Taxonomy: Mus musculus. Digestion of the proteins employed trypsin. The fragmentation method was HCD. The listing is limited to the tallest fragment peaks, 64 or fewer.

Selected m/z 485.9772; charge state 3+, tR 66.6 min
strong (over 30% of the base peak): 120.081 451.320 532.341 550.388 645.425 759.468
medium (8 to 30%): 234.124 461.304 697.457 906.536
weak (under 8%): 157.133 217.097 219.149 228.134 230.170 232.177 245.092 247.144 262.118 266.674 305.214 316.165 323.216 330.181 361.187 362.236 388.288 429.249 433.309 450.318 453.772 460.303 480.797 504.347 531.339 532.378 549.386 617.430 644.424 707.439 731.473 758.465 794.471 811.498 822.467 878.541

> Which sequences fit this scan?
* [+304.2071]-GVAINFVK[+304.2071] [firm, 99%]

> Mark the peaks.
451.320: y1
550.388: y2
697.457: y3
811.498: y4
362.236: b1
461.304: b2
532.341: b3
645.425: b4
759.468: b5
906.536: b6
532.378: y2-H2O
794.471: y4-NH3
433.309: a2
504.347: a3
617.430: a4
731.473: a5
878.541: a6
219.149: int. FV-CO
228.134: int. IN
234.124: int. NF-CO
247.144: int. FV
262.118: int. NF
361.187: int. NFV
120.081: imm F
305.214: tag ion